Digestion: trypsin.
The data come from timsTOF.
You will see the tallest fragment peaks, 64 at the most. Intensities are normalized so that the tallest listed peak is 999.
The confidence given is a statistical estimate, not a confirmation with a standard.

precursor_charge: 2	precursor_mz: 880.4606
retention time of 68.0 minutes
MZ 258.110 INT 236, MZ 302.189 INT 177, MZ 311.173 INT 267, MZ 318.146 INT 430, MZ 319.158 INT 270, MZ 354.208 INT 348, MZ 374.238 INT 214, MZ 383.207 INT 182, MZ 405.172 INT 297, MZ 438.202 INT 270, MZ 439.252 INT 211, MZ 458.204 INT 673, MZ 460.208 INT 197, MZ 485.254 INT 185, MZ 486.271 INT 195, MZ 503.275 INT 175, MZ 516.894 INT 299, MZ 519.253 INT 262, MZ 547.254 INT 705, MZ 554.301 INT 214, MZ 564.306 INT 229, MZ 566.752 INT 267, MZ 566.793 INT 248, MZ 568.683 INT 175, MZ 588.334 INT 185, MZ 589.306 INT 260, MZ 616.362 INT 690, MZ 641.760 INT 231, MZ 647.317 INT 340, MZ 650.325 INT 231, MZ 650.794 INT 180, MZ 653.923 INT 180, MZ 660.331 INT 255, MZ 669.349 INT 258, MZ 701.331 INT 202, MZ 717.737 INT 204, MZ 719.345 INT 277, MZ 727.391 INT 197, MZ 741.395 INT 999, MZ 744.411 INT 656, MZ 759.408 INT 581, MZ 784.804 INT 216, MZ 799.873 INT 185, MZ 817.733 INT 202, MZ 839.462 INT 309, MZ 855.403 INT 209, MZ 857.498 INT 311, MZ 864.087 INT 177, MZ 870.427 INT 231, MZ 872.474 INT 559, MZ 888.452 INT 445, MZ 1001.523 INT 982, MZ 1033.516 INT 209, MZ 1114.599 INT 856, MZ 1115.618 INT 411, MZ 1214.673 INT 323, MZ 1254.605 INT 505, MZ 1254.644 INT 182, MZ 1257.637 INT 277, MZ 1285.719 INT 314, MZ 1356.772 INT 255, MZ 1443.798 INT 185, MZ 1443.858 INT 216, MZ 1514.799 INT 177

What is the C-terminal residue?
Lysine, symbol K.

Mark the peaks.
374.238 -> y3; 503.275 -> y4; 616.362 -> y5; 744.411 -> y6; 872.474 -> y7; 1001.523 -> y8; 1114.599 -> y9; 318.146 -> b3; 405.172 -> b4; 547.254 -> b6; 759.408 -> b8; 888.452 -> b9; 1257.637 -> b12; 727.391 -> y6-NH3; 458.204 -> b5-H2O; 741.395 -> b8-H2O; 870.427 -> b9-H2O; 519.253 -> a6

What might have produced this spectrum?
M[Oxidation]VASAAVLEQQLEQVK [very strong]

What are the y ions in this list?
y3, y4, y5, y6, y7, y8 and y9.